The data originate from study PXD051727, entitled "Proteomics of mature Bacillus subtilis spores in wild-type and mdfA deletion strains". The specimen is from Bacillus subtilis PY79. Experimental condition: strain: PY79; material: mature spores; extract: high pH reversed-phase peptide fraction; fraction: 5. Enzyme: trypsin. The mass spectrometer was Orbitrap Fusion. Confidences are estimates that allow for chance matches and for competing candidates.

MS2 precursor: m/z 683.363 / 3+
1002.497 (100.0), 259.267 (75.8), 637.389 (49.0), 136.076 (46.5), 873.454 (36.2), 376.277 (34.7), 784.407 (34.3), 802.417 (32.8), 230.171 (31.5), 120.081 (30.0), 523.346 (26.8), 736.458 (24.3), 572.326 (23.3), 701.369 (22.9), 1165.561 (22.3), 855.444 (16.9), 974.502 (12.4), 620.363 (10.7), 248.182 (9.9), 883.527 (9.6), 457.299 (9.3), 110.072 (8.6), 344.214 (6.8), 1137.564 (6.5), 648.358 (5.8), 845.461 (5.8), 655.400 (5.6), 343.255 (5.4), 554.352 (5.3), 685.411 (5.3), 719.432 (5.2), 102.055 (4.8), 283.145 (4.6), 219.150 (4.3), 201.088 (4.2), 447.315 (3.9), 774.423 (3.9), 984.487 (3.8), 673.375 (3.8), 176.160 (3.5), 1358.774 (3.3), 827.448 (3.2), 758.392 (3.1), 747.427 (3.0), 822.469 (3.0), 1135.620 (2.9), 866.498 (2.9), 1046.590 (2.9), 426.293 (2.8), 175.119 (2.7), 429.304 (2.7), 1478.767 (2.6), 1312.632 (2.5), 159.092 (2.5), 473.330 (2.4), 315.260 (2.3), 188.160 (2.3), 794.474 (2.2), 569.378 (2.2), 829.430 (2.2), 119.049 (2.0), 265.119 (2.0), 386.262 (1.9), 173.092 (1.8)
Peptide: [+229.1629]-NIDETAEYFVNFK[+229.1629] (0.99)
Modifications: a TMT 6/10/11-plex tag on the N-terminus and a TMT 6/10/11-plex tag on K13 | Elemental formula: C89[13C]8H144N18[15N]2O28 | Cleavages seen: 12 of 12 | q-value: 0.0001 | Protein: UPF0111 protein YkaA (ykaA, O34454) | Species: Bacillus subtilis
Identified fragments: b7 = 1002.497; y3 = 637.389; Imm-Y = 136.076; b6 = 873.454; y1 = 376.277; b5-H2O = 784.407; b5 = 802.417; whole tag = 230.171; Imm-F = 120.081; y2 = 523.346; y4 = 736.458; b3 = 572.326; b4 = 701.369; b8 = 1165.561; b6-H2O = 855.444; a7 = 974.502; y3-NH3 = 620.363; y5 = 883.527; b2 = 457.299; b1 = 344.214; a8 = 1137.564; a6 = 845.461; y4-NH3 = 719.432; Imm-E = 102.055; int AE = 201.088; a5 = 774.423; b7-H2O = 984.487; a4 = 673.375; y5-NH3 = 866.498; y6 = 1046.590; a2 = 429.304; b9 = 1312.632; int TA = 173.092